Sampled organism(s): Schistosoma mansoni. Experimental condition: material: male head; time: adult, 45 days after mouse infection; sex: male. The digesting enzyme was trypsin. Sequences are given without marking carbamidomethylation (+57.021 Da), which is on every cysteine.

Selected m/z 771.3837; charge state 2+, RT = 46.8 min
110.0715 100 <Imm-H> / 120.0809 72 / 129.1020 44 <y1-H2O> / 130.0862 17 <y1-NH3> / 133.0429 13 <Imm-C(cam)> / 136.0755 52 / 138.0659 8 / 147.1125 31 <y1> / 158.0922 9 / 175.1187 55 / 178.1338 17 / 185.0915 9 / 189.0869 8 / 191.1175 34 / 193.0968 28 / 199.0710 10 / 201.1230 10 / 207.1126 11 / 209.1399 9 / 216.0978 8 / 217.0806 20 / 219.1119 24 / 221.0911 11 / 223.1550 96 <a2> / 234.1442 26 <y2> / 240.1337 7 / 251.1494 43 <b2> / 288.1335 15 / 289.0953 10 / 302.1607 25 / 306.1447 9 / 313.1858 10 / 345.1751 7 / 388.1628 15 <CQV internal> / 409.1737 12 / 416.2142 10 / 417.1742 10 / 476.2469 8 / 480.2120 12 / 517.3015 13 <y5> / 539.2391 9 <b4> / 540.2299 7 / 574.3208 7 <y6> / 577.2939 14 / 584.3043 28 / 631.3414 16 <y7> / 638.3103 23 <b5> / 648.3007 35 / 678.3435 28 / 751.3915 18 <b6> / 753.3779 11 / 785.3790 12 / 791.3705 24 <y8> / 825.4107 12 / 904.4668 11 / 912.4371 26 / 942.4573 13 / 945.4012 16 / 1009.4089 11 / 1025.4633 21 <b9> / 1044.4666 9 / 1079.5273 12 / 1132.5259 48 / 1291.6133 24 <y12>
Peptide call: HICQVICGGPSVSK
Match confidence: very high, 99%
Modifications: only the fixed ones | Calculated monoisotopic mass: 1540.7490 Da | Precursor error: +2.5 ppm | Bonds covered: 9 of 13 | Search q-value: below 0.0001 | Protein: Aldehyde dehydrogenase (A0A3Q0KTF3) | Protein positions: 162-175 | Organism: Schistosoma mansoni | Neutral mass: 1540.753 Da | Order not shown by the fragments: H1-I2, C3-Q4, P10-V12